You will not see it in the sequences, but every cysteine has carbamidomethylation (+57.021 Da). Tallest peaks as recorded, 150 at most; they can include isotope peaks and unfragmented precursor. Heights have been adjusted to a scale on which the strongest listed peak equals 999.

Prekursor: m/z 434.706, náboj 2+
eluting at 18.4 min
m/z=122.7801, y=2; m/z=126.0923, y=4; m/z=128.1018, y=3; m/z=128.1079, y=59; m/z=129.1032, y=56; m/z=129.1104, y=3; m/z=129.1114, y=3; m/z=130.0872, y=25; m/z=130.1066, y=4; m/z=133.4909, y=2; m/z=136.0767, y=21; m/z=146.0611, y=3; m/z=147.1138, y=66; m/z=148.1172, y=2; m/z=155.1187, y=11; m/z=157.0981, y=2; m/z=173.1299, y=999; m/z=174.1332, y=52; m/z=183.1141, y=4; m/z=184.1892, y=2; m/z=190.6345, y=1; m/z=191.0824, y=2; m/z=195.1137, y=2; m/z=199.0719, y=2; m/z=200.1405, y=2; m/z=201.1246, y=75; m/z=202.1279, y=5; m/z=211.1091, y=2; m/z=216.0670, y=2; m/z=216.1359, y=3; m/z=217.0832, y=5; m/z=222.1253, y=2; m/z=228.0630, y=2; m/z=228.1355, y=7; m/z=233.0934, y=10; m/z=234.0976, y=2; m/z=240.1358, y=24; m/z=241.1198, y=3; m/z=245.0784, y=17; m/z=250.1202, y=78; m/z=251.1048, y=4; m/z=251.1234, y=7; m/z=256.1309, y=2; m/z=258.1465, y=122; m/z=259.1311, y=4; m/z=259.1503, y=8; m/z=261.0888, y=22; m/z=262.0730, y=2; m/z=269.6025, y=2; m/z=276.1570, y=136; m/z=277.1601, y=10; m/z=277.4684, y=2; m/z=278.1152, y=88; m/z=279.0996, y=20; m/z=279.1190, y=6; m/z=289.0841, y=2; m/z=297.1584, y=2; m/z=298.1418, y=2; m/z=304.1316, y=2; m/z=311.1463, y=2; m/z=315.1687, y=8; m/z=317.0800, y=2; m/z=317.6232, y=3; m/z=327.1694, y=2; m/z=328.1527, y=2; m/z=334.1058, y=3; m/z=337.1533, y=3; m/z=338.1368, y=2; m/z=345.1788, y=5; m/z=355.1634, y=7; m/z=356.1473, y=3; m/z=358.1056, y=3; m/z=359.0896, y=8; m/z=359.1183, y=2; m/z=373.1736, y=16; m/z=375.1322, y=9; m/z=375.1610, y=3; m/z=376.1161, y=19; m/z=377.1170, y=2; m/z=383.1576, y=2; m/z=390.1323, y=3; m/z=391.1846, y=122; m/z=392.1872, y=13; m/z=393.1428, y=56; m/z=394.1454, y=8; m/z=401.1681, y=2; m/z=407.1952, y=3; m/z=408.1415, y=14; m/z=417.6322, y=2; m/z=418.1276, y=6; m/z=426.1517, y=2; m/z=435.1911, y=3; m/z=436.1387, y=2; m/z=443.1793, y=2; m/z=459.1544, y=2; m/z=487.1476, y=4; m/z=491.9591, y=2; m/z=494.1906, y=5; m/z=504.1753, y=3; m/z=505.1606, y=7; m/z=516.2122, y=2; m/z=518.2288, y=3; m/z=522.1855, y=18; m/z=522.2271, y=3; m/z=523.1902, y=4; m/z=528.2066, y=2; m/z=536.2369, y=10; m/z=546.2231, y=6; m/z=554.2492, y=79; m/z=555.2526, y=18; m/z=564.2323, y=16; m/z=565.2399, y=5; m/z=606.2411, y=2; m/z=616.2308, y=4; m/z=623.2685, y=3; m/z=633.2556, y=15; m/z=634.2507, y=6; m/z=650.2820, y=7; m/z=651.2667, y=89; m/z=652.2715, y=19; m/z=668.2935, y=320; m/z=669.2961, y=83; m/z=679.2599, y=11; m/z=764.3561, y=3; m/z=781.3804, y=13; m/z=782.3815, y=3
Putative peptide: SINYDEK (0.99)
Modifications: none
Molecular formula: C37H57N9O15
Calculated monoisotopic mass: 867.3974 Da
Share of listed intensity explained: 87%
Observed mass: 867.397 Da
Peak identities:
| m/z | ion |
|---|---|
| 173.13 | a2+ |
| 668.29 | y5+ |
| 276.16 | y2+ |
| 258.15 | y2-H2O+ |
| 391.18 | y3+ |
| 651.27 | y5-NH3+ |
| 278.12 | NY internal |
| 669.30 | y5+ isotope |
| 554.25 | y4+ |
| 250.12 | NY-CO internal |
| 201.12 | b2+ |
| 147.11 | y1+ |
| 129.10 | y1-H2O+ |
| 393.14 | NYD internal |
| 174.13 | a2+ isotope |
| 130.09 | y1-NH3+ |
| 136.08 | Y immonium |
| 279.10 | YD internal |
| 652.27 | y5-NH3+ isotope |
| 522.19 | NYDE internal |
| 555.25 | y4+ isotope |
| 245.08 | DE internal |
| 373.17 | y3-H2O+ |
| 408.14 | YDE internal |
| 781.38 | y6+ |
| 392.19 | y3+ isotope |
| 536.24 | y4-H2O+ |
| 277.16 | y2+ isotope |
| 315.17 | b3+ |
| 259.15 | y2-H2O+ isotope |
| 394.15 | NYD internal isotope |
| 228.14 | IN internal |
| 650.28 | y5-H2O+ |
| 251.12 | NY-CO internal isotope |
| 279.12 | NY internal isotope |
| 217.08 | DE-CO internal |
| 202.13 | b2+ isotope |
| 259.13 | y2-NH3+ |
| 523.19 | NYDE internal isotope |
| 251.10 | YD-CO internal |
| 183.11 | b2-H2O+ |
| 390.13 | YDE-H2O internal |
| 782.38 | y6+ isotope |
| 764.36 | y6-NH3+ |
| 298.14 | b3-NH3+ |
| 148.12 | y1+ isotope |
| 200.14 | IN-CO internal |
| 297.16 | b3-H2O+ |

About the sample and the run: Protease used: trypsin. The spectra come from Orbitrap Exploris 480, and fragmentation was by HCD.